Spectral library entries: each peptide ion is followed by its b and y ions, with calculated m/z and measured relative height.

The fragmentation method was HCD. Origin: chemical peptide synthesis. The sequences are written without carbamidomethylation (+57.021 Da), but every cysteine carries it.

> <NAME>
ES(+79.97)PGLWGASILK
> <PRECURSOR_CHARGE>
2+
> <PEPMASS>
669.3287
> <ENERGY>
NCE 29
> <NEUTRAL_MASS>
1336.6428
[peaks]
mz[147.113]=12 [y1]
mz[260.197]=12 [y2]
mz[297.048]=10 [b2]
mz[373.281]=4 [y3]
mz[451.122]=4 [b4]
mz[460.313]=10 [y4]
mz[521.308]=32 [y10^2]
mz[531.350]=6 [y5]
mz[588.372]=73 [y6]
mz[774.451]=100 [y7]
mz[887.535]=11 [y8]
mz[944.556]=15 [y9]
mz[1041.609]=15 [y10]

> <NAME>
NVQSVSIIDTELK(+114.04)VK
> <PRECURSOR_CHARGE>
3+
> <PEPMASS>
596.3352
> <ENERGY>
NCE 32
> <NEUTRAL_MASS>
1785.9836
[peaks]
mz[147.113]=18 [y1]
mz[214.119]=26 [b2]
mz[246.181]=14 [y2]
mz[342.177]=15 [b3]
mz[488.319]=34 [y3]
mz[528.278]=6 [b5]
mz[601.403]=40 [y4]
mz[615.310]=10 [b6]
mz[730.446]=24 [y5]
mz[831.493]=47 [y6]
mz[946.520]=100 [y7]
mz[1059.604]=51 [y8]
mz[1172.688]=9 [y9]
mz[1259.721]=21 [y10]

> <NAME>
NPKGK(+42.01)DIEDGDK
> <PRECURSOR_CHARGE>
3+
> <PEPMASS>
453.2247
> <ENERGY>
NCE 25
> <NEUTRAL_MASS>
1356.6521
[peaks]
mz[147.113]=13 [y1]
mz[212.103]=2 [b2]
mz[262.140]=3 [y2]
mz[282.119]=3 [y5^2]
mz[284.166]=4 [b5^2]
mz[319.161]=24 [y3]
mz[338.661]=8 [y6^2]
mz[340.198]=2 [b3]
mz[341.680]=19 [b6^2]
mz[396.175]=1 [y7^2]
mz[397.219]=7 [b4]
mz[398.222]=6 [b7^2]
mz[434.188]=55 [y4]
mz[462.743]=4 [b8^2]
mz[509.738]=4 [y9^2]
mz[520.256]=1 [b9^2]
mz[563.231]=100 [y5]
mz[567.325]=5 [b5]
mz[573.786]=13 [y10^2]
mz[606.281]=7 [b11^2]
mz[622.312]=89 [y11^2]
mz[676.315]=18 [y6]
mz[682.352]=29 [b6]
mz[791.342]=15 [y7]
mz[795.436]=4 [b7]
mz[1018.469]=4 [y9]